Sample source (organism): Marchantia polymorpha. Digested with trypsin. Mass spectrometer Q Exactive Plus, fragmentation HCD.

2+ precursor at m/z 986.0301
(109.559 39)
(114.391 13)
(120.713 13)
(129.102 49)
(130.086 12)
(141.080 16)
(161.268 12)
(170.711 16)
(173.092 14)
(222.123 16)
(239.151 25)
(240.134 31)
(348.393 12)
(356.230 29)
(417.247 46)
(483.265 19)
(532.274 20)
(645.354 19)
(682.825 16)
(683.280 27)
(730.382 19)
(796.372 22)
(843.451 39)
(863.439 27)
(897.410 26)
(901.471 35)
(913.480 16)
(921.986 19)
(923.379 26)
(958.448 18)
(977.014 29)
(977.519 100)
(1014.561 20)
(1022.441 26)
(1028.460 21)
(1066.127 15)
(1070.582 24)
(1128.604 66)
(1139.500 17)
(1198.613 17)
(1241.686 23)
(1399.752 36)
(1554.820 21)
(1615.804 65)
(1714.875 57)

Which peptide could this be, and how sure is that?
1. KQVSESALNLQQLDNGVK (confidence 99%)

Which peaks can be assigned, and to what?
977.519 -> precursor-NH3++; 1128.604 -> y10; 1615.804 -> y15; 1714.875 -> y16; 129.102 -> y1-H2O; 417.247 -> y4; 843.451 -> b8; 1399.752 -> y13; 901.471 -> y8; 240.134 -> b2-NH3; 356.230 -> b3; 977.014 -> precursor-H2O++; 863.439 -> b16++; 239.151 -> b2-H2O; 1070.582 -> b10; 1241.686 -> y11; 1554.820 -> b14; 1014.561 -> y9; 532.274 -> y5; 921.986 -> y17++; 730.382 -> b7; 645.354 -> y6; 913.480 -> y17-NH3++; 130.086 -> y1-NH3

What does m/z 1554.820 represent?
m/z 1554.820: b14, the first 14 residues (KQVSESALNLQQLD), charge 1+.

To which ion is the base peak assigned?
The peak at m/z 977.519 is the ion precursor-NH3++, which here means the whole peptide after loss of ammonia.